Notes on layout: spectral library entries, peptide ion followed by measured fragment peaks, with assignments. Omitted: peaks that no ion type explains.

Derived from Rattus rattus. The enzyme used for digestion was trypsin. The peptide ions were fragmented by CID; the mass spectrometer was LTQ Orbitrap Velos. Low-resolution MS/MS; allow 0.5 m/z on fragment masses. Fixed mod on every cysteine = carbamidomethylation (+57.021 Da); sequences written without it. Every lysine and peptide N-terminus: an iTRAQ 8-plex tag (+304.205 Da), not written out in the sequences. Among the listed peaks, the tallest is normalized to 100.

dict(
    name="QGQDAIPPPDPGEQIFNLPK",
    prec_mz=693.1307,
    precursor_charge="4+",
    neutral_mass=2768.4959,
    ions=[(274.87,5,"y2^2"),(451.39,5,"y1"),(459.47,14,"b6^2"),(548.37,58,"y2"),(549.37,11,"y2 13C"),(653.63,56,"b10-18^2"),(733.49,4,"b4"),(734.50,1,"b4 13C"),(757.61,3,"y4-18"),(775.58,5,"y4"),(776.64,2,"y4 13C"),(804.52,27,"b5"),(805.52,10,"b5 13C"),(878.79,6,"y13^2"),(899.58,3,"b6-18"),(900.53,2,"b6-18 13C"),(917.58,66,"b6"),(918.59,31,"b6 13C"),(922.59,2,"y5"),(923.78,1,"y5 13C"),(927.34,100,"y14^2")]
)
Estimated confidence: secure